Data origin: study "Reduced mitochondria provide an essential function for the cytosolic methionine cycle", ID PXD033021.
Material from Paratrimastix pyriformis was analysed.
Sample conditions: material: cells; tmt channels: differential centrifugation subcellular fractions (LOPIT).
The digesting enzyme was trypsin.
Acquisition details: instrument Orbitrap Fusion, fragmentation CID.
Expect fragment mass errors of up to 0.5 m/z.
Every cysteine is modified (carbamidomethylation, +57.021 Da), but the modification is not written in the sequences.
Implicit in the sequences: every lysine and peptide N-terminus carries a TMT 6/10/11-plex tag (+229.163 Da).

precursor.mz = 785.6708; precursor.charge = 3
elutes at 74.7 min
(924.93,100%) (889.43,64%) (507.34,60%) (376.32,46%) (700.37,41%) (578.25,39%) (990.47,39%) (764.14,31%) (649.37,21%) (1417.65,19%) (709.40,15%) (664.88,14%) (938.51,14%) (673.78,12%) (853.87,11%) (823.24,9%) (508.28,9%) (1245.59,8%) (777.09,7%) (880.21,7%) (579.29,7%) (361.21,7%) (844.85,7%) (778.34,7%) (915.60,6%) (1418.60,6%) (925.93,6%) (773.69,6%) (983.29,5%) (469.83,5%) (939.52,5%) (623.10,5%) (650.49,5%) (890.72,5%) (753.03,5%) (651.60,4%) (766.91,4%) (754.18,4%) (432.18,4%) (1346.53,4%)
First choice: STCNMCDM(ox)TACEAAMK
Certainty: high
Also possible: STCNM(ox)CDMTACEAAMK, very low
The site of the modification is ambiguous.
Modifications: oxidation on M8
Chemical formula: C85[13C]8H157N23[15N]2O33S6
Calculated monoisotopic mass: 2353.9909 Da
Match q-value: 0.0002
Organism: Paratrimastix pyriformis
Observed mass: 2353.991 Da
Order not fixed by the main ion series: S1-M5, D7-M8
Marked peaks under the best match:
(924.93,100%)(b14 2+) (889.43,64%)(y13 2+ or b13 2+) (507.34,60%)(y2) (376.32,46%)(y1) (700.37,41%)(b10-H2O 2+) (578.25,39%)(y3 or b3) (990.47,39%)(b15 2+) (764.14,31%)(none) (649.37,21%)(y4) (1417.65,19%)(b10) (709.40,15%)(b10 2+) (664.88,14%)(b9-H2O 2+) (938.51,14%)(y6) (673.78,12%)(b9 2+) (853.87,11%)(b12 2+) (823.24,9%)(b5) (508.28,9%)(y2 iso1) (1245.59,8%)(b8) (777.09,7%)(none) (880.21,7%)(none) (579.29,7%)(none) (361.21,7%)(none) (844.85,7%)(b12-H2O 2+) (778.34,7%)(y5) (915.60,6%)(none) (1418.60,6%)(b10 iso1) (925.93,6%)(none) (773.69,6%)(none) (983.29,5%)(b6) (469.83,5%)(y6 2+) (939.52,5%)(y6 iso1) (623.10,5%)(b8 2+) (650.49,5%)(y4 iso1) (890.72,5%)(none) (753.03,5%)(none) (651.60,4%)(none) (766.91,4%)(y11 2+) (754.18,4%)(none) (432.18,4%)(none) (1346.53,4%)(b9)